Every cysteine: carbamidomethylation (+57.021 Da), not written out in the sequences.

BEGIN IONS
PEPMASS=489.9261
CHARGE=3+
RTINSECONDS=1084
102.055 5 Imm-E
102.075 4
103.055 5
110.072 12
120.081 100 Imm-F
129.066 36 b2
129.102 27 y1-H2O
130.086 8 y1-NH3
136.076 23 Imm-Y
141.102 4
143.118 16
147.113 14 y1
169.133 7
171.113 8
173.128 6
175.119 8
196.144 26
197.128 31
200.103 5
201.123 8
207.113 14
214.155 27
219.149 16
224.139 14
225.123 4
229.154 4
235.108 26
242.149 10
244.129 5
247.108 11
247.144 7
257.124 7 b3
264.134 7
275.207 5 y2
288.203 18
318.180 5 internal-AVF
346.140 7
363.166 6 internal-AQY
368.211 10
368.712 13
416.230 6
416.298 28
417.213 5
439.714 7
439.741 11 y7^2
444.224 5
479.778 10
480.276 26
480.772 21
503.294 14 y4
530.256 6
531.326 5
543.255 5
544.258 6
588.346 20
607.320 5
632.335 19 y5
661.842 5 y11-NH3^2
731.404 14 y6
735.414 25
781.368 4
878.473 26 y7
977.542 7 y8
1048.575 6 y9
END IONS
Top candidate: GAQYAVFVENNKK - 99%
Modified residues: none
Formula: C66H102N18O20
Error: +3.2 ppm
Share of listed intensity explained: 39%
Precursor neutral mass: 1466.756 Da
Order not fixed by the main ion series: G1-A2
Likely co-fragmented peptide: QLFGDIRK, charge 2, m/z 488.78; its peaks: 242.15 = b2, 416.30 = y3, 531.33 = y4, 588.35 = y5, 735.41 = y6

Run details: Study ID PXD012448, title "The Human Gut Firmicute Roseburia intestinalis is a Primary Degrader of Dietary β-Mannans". Organism: Roseburia intestinalis L1-82. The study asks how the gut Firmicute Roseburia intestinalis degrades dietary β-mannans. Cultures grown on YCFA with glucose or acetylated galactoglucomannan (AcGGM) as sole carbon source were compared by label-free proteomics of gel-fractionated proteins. Sample details: strain: L1-82; genome: PRJNA30005; medium: YCFA with 0.5% acetylated galactoglucomannan; time: mid-exponential phase. The digesting enzyme was trypsin. Instrument = Q Exactive; fragmentation = HCD.